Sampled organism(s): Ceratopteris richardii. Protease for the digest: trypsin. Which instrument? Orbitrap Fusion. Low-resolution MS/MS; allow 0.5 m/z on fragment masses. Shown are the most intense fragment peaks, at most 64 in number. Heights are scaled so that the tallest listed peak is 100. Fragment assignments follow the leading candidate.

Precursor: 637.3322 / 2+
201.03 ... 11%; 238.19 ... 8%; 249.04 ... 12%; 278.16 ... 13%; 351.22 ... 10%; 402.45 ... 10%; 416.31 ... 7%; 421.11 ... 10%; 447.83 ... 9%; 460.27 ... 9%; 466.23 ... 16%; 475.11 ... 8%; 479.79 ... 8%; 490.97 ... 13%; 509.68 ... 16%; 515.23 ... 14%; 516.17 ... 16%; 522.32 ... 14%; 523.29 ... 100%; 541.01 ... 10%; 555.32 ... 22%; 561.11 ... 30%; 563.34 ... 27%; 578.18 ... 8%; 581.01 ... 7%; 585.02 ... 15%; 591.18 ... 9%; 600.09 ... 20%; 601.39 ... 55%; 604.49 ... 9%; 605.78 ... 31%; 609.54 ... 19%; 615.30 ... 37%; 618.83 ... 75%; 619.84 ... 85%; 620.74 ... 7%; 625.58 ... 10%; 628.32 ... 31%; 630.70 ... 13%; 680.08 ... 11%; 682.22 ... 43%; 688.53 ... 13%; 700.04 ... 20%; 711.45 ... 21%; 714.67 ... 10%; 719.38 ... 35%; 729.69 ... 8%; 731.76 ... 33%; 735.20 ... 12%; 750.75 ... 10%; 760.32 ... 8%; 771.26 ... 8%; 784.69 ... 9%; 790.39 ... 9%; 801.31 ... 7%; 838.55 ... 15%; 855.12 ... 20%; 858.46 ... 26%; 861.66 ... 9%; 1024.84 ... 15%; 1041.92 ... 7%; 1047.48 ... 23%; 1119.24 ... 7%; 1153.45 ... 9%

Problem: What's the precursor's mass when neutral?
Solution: Mass (neutral) 1272.650 Da, computed as (m/z − 1.00728) × 2.

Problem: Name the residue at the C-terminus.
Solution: R = arginine.

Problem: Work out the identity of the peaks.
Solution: y10++ = 523.29 | y6+ = 719.38 | parent-H2O++ = 628.32 | y4+ = 563.34 | b9+ = 858.46 | b6+ = 555.32 | b8+ = 711.45 | b5-H2O+ = 466.23 | y7+ = 790.39 | y3+ = 416.31

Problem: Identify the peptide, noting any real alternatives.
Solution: DLPSAAGVM[+15.9949]QIR [0.99]

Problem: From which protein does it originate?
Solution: adenylate kinase (KP509_13G038800, A0A8T2TKA4), residues 495 to 506.